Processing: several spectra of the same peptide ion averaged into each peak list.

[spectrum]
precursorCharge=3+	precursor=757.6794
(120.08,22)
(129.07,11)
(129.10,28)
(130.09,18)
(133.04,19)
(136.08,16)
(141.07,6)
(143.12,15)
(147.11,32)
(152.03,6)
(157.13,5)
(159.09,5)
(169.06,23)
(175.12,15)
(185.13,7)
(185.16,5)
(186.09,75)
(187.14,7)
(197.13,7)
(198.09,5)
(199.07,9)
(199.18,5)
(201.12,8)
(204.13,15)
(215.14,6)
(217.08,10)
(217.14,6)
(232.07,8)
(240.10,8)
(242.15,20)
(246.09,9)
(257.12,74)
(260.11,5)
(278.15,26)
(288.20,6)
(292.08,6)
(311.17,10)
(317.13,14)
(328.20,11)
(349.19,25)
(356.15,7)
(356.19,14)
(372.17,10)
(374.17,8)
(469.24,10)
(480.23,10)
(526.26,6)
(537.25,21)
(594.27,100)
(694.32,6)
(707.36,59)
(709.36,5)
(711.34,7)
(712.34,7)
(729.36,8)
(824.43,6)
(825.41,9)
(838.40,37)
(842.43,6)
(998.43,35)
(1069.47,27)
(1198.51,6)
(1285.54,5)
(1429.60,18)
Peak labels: y1 147.11, y2 278.15, y3 349.19, y4 480.23, y5 537.25, y6 594.27, y7 707.36, y8 838.40, y9 998.43, y10 1069.47, y11 1198.51, y12 1285.54, y14 1429.60, b2 186.09, b3 257.12, b4 356.19, b8 729.36, b9 842.43, y1-H2O 129.10, y1-NH3 130.09, b2-NH3 169.06, b3-NH3 240.10, b8-H2O 711.34, b9-H2O 824.43, b9-NH3 825.41, a4 328.20, int(TI-CO) 187.14, int(TI-H2O) 197.13, int(SE-H2O) 199.07, int(TI) 215.14, int(SE) 217.08, int(AC(+57.02)) 232.07, int(GGM) 246.09, int(GMA) 260.11, int(C(+57.02)M) 292.08, int(GGMA) 317.13, int(GTNT) 374.17, immonium C(cam) 133.04
Best hit: GQAVGTNTIGSSEAC(+57.02)MLGGMAMK (99%)
PTMs: carbamidomethylation on C15 | Molecular formula: C90H155N27O33S4 | Intensity explained: 77% | Bonds covered: 17 of 22 | Stretches of unproven order: G1-Q2, G5-T8, G10-S11

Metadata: The sample comes from Escherichia coli. Frag. method: HCD.